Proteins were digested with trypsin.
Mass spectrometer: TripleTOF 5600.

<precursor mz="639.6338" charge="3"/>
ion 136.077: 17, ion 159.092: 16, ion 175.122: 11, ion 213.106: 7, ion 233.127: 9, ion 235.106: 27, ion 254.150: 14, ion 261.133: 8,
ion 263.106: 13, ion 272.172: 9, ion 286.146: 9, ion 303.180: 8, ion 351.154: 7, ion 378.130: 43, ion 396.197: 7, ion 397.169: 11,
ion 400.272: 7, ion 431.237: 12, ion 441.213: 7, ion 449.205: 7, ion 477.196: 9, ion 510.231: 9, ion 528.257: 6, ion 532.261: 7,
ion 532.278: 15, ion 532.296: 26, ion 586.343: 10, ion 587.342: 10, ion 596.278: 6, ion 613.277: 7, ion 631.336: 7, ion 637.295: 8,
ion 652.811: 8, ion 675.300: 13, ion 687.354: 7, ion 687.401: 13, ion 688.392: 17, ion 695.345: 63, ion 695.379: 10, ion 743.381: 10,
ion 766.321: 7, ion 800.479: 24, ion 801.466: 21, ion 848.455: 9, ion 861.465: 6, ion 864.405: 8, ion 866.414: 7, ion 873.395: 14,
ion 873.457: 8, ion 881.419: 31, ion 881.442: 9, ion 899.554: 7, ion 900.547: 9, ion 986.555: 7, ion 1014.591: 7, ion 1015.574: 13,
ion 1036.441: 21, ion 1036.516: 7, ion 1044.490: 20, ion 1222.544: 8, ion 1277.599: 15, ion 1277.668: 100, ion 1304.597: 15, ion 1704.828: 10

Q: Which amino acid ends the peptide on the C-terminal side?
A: R, arginine.

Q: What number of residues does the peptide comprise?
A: 15 residues.

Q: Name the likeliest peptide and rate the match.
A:
- EGIDPTPYYWYTQQR | 90%

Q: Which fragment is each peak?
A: 136.077 (imm(Y)), 159.092 (imm(W)), 175.122 (y1), 286.146 (y2-NH3), 303.180 (y2), 397.169 (b4-H2O), 431.237 (y3), 441.213 (y6²⁺), 532.278 (y4), 613.277 (b6), 652.811 (y9²⁺), 695.345 (y5), 864.405 (y6-NH3), 873.395 (b8), 881.419 (y6), 1044.490 (y7), 1222.544 (b10), 1304.597 (y9)

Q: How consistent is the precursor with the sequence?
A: The expected m/z is 639.6320, making the error +2.9 ppm.

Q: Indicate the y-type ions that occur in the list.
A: y1, y2, y3, y4, y5, y6, y7 and y9.

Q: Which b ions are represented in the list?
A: b6, b8 and b10.

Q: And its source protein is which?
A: Asparagine--tRNA ligase, cytoplasmic (TcWFU_008625, A0ABR4Q3C1, Taenia crassiceps), residues 473 to 487 (not unique: other genes encoding it, 1).